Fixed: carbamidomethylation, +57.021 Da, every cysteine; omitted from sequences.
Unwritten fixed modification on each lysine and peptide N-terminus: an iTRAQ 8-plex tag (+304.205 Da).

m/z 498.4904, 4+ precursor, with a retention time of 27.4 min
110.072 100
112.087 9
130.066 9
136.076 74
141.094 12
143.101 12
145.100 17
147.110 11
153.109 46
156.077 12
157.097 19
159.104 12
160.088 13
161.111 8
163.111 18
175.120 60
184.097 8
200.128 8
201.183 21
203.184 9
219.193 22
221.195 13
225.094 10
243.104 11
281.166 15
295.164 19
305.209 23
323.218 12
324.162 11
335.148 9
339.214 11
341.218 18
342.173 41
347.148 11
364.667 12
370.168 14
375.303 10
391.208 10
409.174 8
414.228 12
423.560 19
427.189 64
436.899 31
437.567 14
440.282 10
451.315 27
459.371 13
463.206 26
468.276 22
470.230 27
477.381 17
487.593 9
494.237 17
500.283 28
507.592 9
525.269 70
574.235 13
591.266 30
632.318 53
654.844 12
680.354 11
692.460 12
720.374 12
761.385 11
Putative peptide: RFYYDVDHQQCR
Probability correct: 0.99
Modified residues: only the fixed ones
Chemical formula: C80[13C]7H127N26[15N]O25S
Intensity explained: 37%
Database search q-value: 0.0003
Protein match: BPTI/Kunitz inhibitor domain-containing protein (C7M84_003448, A0A3R7QTL5)
Residues whose order the peaks leave open: R1-D5, V6-D7
Peak assignments: [(110.072, "imm H"), (112.087, "imm R-NH3"), (136.076, "imm Y"), (175.120, "y1"), (305.209, "tag ion"), (335.148, "y2"), (364.667, "y5 2+"), (463.206, "y3"), (494.237, "parent-NH3 4+"), (525.269, "b5 2+"), (574.235, "y4-NH3"), (591.266, "y4"), (632.318, "b7 2+")]

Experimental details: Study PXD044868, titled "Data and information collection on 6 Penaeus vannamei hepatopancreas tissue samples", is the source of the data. Sample origin: Penaeus vannamei. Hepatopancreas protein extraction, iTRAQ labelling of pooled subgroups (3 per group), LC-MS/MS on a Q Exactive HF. Recorded for this sample: material: hepatopancreas; treatment: white spot syndrome virus infection; time: 12 h post infection. Cleavage enzyme: trypsin. The instrument was Q Exactive HF.